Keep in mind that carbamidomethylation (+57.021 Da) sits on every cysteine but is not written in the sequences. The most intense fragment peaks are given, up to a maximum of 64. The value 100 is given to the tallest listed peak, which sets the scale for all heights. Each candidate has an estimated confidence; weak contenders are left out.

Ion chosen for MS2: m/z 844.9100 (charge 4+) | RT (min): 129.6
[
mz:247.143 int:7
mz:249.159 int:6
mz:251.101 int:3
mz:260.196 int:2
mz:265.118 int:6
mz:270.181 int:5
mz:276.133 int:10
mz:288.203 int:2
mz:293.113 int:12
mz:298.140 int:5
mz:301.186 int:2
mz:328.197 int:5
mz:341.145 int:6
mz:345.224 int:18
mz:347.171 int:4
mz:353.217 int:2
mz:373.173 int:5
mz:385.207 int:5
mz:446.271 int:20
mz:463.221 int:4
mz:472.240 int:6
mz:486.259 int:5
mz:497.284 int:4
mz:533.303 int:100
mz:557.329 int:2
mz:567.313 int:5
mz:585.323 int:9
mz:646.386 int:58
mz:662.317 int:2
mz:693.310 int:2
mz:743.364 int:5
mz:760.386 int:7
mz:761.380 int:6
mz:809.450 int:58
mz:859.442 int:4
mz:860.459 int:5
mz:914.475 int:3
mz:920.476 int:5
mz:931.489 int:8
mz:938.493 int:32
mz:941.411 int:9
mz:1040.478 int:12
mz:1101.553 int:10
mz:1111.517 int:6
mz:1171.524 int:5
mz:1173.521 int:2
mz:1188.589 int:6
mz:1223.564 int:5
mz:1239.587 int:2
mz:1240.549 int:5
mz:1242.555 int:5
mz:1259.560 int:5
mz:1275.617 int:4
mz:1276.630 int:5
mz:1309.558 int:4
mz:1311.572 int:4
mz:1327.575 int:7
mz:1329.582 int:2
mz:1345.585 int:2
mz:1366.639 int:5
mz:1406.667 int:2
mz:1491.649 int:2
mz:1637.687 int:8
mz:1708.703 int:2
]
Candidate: GLVDSLFQAPQDAGTHYAVMSSYEYLSTGLR
Estimated confidence: 99%
Chemical formula: C150H226N38O49S
Calculated mass: 3375.6082 Da
Precursor error: +0.8 ppm
Matched intensity: 72%
Bonds covered: 16 of 30
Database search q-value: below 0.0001
Residues whose order the peaks leave open: G1-V3, F7-A9, P10-V19, L30-R31
Marked peaks:
288.20	y2
345.22	y3
446.27	y4
533.30	y5
646.39	y6
809.45	y7
938.49	y8
1101.55	y9
1188.59	y10
1275.62	y11
1406.67	y12
1223.56	y22++
270.18	b3
385.21	b4
472.24	b5
585.32	b6
931.49	b9
328.20	y3-NH3
920.48	y8-H2O
567.31	b6-H2O
557.33	a6
251.10	int. SY
265.12	int. YE-CO
276.13	int. FQ
293.11	int. YE
341.15	int. PQD
347.17	int. FQA
463.22	int. DSLF
1276.63	y11 13C

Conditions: The sample was prepared from Glycine max. Sample details: material: leaf; setting: growth chamber, vermiculite; time: 28 days after planting. Enzymatic digestion was performed using trypsin. The data come from Q Exactive HF.